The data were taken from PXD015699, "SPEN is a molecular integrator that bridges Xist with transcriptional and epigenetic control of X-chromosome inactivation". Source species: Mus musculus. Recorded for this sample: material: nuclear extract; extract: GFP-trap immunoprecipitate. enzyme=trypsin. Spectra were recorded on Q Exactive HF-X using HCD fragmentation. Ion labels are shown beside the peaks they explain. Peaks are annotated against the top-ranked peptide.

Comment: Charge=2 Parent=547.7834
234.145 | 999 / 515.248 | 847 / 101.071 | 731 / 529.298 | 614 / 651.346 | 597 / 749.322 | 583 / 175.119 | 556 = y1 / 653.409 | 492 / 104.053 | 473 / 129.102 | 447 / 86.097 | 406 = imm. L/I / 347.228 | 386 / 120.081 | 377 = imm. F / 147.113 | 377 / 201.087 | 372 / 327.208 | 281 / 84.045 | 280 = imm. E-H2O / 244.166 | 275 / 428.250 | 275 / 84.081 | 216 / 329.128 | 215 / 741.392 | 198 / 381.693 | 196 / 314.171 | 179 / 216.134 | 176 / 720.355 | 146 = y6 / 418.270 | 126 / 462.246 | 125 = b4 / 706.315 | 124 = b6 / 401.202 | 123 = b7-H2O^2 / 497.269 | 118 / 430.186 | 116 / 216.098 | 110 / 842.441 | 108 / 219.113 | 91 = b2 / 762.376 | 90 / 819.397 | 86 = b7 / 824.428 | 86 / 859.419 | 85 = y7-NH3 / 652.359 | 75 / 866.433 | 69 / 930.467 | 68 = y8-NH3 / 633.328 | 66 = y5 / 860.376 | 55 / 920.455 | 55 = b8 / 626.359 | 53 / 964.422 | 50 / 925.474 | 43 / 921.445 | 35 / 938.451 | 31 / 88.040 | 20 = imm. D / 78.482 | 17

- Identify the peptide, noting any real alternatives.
  * FARSDELTR (0.99)

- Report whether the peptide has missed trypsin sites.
  Number missed: 1, directly after R3.